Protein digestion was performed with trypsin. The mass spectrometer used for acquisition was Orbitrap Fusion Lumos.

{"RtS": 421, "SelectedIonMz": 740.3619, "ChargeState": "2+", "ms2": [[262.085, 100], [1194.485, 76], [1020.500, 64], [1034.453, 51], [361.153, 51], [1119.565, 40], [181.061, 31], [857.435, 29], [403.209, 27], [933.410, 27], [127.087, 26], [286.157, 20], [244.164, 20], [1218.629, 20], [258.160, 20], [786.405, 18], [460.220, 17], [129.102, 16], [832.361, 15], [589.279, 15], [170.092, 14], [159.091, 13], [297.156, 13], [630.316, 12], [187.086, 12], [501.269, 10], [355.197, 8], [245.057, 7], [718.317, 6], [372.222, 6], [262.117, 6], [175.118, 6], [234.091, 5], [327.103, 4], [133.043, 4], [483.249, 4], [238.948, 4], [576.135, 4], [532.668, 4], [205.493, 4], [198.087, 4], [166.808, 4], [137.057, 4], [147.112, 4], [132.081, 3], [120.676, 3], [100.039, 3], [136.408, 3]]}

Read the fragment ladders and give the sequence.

The neutral mass calculated from the precursor m/z 740.3619 and charge 2+ is 1478.709 Da.

For the y series, read from the C-terminus and start from water plus a proton (19.018):
y1 147.112: +128.094 = K
y2 244.164: +97.052 = P
y3 372.222: +128.058 = Q
y4 501.269: +129.047 = E
y5 630.316: +129.047 = E
y 786.405: +156.089 = tentatively R, or G + V, order unknown
y 857.435: +71.030 = A
y 1020.500: +163.065 = Y
y 1119.565: +99.065 = V
y 1218.629: +99.064 = V
From the last y ion to the intact peptide (MH+): 261.09 = tentatively C(+57.02) + T, or M(+15.99) + N, order unknown

b series, N-terminal residue first, counted from a proton (1.007):
b2 262.085: +261.078 = tentatively C(+57.02) + T, or M(+15.99) + N, order unknown
b3 361.153: +99.068 = V
b4 460.220: +99.067 = V

Reading, N- to C-terminus: (261.078 Da)VVYA(156.089 Da)EEQPK (unresolved stretches are given as masses).

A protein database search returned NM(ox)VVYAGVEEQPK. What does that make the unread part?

261.078 Da is NM(ox), whose residues add up to 261.078.
156.089 Da is GV, whose residues add up to 156.090.
The whole peptide comes to 1478.708 Da, against 1478.709 measured.

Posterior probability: 0.99
Peak assignments: y1-H2O (129.102), y1 (147.112), b2-CH4SO (198.087), a2 (234.091), y2 (244.164), b2-NH3 (245.057), b2 (262.085), b3-CH4SO (297.156), y3-NH3 (355.197), b3 (361.153), y3 (372.222), b4 (460.220), y4-H2O (483.249), y4 (501.269), y5 (630.316), y7 (786.405), y8 (857.435), y9 (1020.500), y10 (1119.565), y11 (1218.629)